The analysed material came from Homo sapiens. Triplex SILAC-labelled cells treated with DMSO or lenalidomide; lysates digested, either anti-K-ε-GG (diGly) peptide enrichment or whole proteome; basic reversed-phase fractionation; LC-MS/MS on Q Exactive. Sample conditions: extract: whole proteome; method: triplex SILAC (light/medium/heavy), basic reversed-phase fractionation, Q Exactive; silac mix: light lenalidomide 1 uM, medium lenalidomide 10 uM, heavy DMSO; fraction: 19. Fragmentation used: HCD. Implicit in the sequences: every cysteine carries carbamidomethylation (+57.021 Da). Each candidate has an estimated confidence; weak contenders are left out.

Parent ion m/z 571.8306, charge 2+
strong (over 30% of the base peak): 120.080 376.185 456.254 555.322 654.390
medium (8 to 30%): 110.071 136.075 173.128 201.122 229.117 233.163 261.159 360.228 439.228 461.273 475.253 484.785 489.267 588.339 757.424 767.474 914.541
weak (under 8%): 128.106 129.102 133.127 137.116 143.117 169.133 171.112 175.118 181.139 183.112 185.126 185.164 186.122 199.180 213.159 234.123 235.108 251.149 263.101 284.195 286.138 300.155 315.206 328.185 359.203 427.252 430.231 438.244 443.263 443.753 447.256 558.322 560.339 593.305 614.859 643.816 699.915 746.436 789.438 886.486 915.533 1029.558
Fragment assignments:
ion	m/z
y4+	456.254
Imm-F	120.080
y5+	555.322
y6+	654.390
b3+	376.185
y7+	767.474
b2+	229.117
FL internal	261.159
b4+	489.267
FL-CO internal	233.163
y4-NH3+	439.228
a2+	201.122
DFLV internal	475.253
FLV internal	360.228
b5+	588.339
y8+	914.541
a4+	461.273
DF internal	263.101
y9+	1029.558
y1+	175.118
LV-CO internal	185.164
LV internal	213.159
a5+	560.339
DF-CO internal	235.108
y3+	359.203
y4-H2O+	438.244
Matches:
1. LDFLVVPPSR - very high, 99%
Bond coverage: 8 of 9; From protein: DNA-directed RNA polymerase I subunit RPA1 (POLR1A, O95602); Organism: Homo sapiens; Order taken from the database: P8-S9